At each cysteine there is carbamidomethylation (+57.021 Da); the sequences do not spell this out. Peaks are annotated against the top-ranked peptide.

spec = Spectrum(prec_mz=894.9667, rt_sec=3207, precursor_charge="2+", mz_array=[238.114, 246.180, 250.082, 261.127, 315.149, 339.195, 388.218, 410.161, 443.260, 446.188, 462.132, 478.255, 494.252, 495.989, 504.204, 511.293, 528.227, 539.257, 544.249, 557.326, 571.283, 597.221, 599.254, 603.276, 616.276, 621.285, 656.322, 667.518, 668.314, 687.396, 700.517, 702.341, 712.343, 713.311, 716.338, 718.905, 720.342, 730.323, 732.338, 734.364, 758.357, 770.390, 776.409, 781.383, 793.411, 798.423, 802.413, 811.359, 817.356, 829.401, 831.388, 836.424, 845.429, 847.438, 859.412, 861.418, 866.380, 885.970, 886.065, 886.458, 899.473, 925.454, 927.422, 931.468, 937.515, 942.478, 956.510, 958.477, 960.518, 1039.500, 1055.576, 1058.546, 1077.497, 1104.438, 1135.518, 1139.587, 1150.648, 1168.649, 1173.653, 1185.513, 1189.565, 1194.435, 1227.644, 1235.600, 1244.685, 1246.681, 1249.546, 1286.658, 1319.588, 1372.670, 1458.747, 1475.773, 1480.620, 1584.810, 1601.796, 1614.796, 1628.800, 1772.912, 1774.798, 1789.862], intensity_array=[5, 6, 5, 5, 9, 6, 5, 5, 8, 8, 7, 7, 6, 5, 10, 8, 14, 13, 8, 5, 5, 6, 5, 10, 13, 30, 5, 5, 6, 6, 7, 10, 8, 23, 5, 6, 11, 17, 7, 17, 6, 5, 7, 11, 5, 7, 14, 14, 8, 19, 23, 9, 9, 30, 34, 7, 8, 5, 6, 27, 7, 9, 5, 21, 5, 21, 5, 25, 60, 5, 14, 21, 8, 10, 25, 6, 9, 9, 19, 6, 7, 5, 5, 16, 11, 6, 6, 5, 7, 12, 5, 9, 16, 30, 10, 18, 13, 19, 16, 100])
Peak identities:
y_7	621.285
y_8	734.364
y_9	847.438
y_10	960.518
y_12	1173.653
y_13	1244.685
y_17++	845.429
b_7	730.323
b_8	829.401
b_9	942.478
b_10	1055.576
b_11	1168.649
y_7-H2O	603.276
y_13-NH3	1227.644
y_16-H2O	1584.810
y_16-NH3++	793.411
y_17-H2O++	836.424
b_5-NH3	528.227
b_6-NH3	599.254
b_7-NH3	713.311
b_9-NH3	925.454
b_11-H2O	1150.648
a_7	702.341
precursor-H2O++	885.970
precursor-NH3++	886.458
int. SQTE	446.188
Ranking: {"VSQTEANVLLIGESGSGK": "very likely"}
Modified residues: none | Formula: C75H129N21O29 | Bond coverage: 8 of 17 | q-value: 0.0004

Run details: Peptides were produced with trypsin as the protease. The instrument used was timsTOF Pro.